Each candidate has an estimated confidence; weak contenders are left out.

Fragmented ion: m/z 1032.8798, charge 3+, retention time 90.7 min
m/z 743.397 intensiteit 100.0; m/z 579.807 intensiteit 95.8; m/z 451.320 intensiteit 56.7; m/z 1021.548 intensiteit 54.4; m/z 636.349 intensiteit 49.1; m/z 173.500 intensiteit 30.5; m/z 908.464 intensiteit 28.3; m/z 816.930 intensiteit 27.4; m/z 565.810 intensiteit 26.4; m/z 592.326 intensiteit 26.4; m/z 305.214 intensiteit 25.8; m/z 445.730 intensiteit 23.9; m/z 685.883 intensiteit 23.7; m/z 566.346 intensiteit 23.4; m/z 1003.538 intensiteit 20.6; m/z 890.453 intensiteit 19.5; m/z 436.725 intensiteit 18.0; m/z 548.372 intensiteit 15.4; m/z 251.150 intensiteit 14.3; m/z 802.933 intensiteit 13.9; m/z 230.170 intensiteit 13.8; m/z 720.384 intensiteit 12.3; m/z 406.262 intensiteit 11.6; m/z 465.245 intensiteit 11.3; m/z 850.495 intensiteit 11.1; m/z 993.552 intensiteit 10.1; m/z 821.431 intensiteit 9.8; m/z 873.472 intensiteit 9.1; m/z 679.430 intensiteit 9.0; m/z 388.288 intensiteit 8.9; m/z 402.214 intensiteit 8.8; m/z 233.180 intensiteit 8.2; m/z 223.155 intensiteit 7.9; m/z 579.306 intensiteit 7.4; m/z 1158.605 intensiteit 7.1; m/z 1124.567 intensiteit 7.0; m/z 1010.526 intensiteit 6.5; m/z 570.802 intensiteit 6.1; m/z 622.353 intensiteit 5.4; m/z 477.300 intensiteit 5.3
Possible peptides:
#1 [TMTpro]-TADQTSLHLVDFLVQNC[Carbamidomethyl]GNLDK[TMTpro] [0.99]
Mods: a TMTpro tag on the N-terminus, carbamidomethylation on C17 and a TMTpro tag on K22
Mass error: -1.0 ppm
Intensity explained: 79%
Measured neutral mass: 3095.618 Da
Interpreted peaks:
m/z 743.397 intensiteit 100.0 b11 2+; m/z 579.807 intensiteit 95.8 b8 2+; m/z 451.320 intensiteit 56.7 y1; m/z 1021.548 intensiteit 54.4 b7; m/z 636.349 intensiteit 49.1 b9 2+; m/z 173.500 intensiteit 30.5 unassigned; m/z 908.464 intensiteit 28.3 b6; m/z 816.930 intensiteit 27.4 b12 2+; m/z 565.810 intensiteit 26.4 unassigned; m/z 592.326 intensiteit 26.4 b3; m/z 305.214 intensiteit 25.8 intact tag; m/z 445.730 intensiteit 23.9 unassigned; m/z 685.883 intensiteit 23.7 b10 2+; m/z 566.346 intensiteit 23.4 y2; m/z 1003.538 intensiteit 20.6 b7-H2O; m/z 890.453 intensiteit 19.5 b6-H2O; m/z 436.725 intensiteit 18.0 unassigned; m/z 548.372 intensiteit 15.4 unassigned; m/z 251.150 intensiteit 14.3 int LH; m/z 802.933 intensiteit 13.9 unassigned; m/z 230.170 intensiteit 13.8 unassigned; m/z 720.384 intensiteit 12.3 b4; m/z 406.262 intensiteit 11.6 b1; m/z 465.245 intensiteit 11.3 int HLVD; m/z 850.495 intensiteit 11.1 y5; m/z 993.552 intensiteit 10.1 a7; m/z 821.431 intensiteit 9.8 b5; m/z 873.472 intensiteit 9.1 b13 2+; m/z 679.430 intensiteit 9.0 y3; m/z 388.288 intensiteit 8.9 unassigned; m/z 402.214 intensiteit 8.8 unassigned; m/z 233.180 intensiteit 8.2 unassigned; m/z 223.155 intensiteit 7.9 int LH-CO; m/z 579.306 intensiteit 7.4 unassigned; m/z 1158.605 intensiteit 7.1 b8; m/z 1124.567 intensiteit 7.0 y7; m/z 1010.526 intensiteit 6.5 y6; m/z 570.802 intensiteit 6.1 b8-H2O 2+; m/z 622.353 intensiteit 5.4 unassigned; m/z 477.300 intensiteit 5.3 b2

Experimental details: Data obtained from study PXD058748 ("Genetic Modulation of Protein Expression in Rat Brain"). Sample source (organism): Rattus norvegicus. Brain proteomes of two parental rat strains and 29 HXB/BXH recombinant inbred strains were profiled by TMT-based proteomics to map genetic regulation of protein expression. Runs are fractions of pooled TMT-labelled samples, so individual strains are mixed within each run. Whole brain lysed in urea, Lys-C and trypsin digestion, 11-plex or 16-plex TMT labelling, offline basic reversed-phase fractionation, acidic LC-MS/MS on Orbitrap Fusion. Sample details: material: whole brain. Proteolysis: trypsin. Recorded with HCD fragmentation (instrument: Orbitrap Fusion).